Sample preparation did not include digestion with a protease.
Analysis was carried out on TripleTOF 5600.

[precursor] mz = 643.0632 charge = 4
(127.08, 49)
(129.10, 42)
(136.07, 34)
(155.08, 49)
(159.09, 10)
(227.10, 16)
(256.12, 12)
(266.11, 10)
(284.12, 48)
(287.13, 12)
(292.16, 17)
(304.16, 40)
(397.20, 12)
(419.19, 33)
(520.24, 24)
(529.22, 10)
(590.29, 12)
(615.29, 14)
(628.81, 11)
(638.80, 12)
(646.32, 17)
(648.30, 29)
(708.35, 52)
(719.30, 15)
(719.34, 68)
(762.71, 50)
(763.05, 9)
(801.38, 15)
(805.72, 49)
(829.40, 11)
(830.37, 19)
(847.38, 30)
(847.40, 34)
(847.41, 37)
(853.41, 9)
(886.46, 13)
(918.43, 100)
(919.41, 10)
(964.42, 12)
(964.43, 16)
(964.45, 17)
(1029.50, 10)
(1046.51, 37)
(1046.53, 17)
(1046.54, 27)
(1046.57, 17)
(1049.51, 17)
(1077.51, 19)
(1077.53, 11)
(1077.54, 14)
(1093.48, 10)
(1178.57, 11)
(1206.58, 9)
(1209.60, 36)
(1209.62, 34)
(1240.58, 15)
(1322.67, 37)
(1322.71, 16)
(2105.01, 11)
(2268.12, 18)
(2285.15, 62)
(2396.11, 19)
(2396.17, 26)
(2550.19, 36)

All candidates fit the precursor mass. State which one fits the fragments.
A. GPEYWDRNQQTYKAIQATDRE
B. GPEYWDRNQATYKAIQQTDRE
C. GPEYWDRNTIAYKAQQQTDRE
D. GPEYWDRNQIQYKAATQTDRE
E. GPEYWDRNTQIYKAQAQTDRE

Choice E (GPEYWDRNTQIYKAQAQTDRE). The counts of b and y ions that match are 10 for A, 10 for B, 10 for C, 10 for D and 16 for E.

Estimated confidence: almost certain, 99%
Interpreted peaks: y2 +RE = 304.16, y3 +D = 419.19, y4 +T = 520.24, y5 +Q = 648.30, y6 +A = 719.34, y7 +Q = 847.40, y8 +A = 918.43, y9 +K = 1046.53, y10 +Y = 1209.60, y11 +I = 1322.67, y16^3 = 646.32, y17^3 +W = 708.35, y18^3 +Y = 762.71, y19^3 +E = 805.72, y20^4 +P = 628.81, b2 +GP = 155.08, b3 +E = 284.12, y2-NH3 = 287.13, y7-H2O = 829.40, y7-NH3 = 830.37, y9-NH3 = 1029.50, y17-H2O = 2105.01, y18-H2O = 2268.12, b3-H2O = 266.11, b10-H2O^2 = 615.29, b14-NH3^2 = 853.41, a2 = 127.08, a3 = 256.12, p-NH3^4 = 638.80, internal PE = 227.10, internal YK = 292.16, internal PEYWDR = 847.38, immonium Y = 136.07, y18^3+i = 763.05